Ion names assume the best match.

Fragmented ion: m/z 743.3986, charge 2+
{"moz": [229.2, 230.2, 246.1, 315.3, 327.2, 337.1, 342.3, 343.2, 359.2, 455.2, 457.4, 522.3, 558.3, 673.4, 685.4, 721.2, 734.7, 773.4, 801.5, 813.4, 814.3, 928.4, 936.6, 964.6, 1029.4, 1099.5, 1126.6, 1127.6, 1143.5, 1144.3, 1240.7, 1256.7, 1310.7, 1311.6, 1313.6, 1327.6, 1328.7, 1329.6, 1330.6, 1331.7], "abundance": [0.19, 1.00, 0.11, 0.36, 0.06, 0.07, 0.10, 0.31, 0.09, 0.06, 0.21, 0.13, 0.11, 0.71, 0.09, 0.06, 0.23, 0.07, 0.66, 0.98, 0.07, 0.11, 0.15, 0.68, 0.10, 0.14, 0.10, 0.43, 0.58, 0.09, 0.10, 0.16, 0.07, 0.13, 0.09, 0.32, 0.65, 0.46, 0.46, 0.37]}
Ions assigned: {"229.2": "y2-NH3", "246.1": "y2", "315.3": "a1", "342.3": "y3-NH3", "343.2": "b1", "359.2": "y3", "457.4": "b2", "522.3": "y4", "558.3": "b3", "673.4": "b4", "685.4": "y5", "734.7": "prec-H2O(2+)", "773.4": "a5", "801.5": "b5", "813.4": "y6", "814.3": "y6 isotope", "928.4": "y7", "936.6": "a6", "964.6": "b6", "1029.4": "y8", "1099.5": "a7", "1126.6": "y9-NH3", "1127.6": "b7", "1143.5": "y9", "1240.7": "b8", "1311.6": "b9"}
Hits:
* [TMT6plex]-INTDQYYLAR, firm
PTMs: a TMT 6/10/11-plex tag on the N-terminus
Elemental formula: C64[13C]4H105N16[15N]O20
Calculated mass: 1484.7826 Da
Error: +0.0 ppm
Cleavages seen: 9 of 9
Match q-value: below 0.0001
Source protein: Sucrase-isomaltase, intestinal (Mgam, A0A571BF69)
Position in protein: 3521-3530
Organism: Mus musculus
Observed mass: 1484.783 Da
Order not fixed by the main ion series: none

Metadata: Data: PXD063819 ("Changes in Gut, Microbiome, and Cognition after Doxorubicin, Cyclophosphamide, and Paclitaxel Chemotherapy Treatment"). Species: Mus musculus. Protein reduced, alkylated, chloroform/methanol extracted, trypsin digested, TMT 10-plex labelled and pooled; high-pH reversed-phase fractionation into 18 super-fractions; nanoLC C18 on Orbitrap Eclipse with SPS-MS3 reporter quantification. Digestion was done with trypsin. Mass spectrometer: Orbitrap Eclipse. Fragment m/z values are accurate only to about 0.5.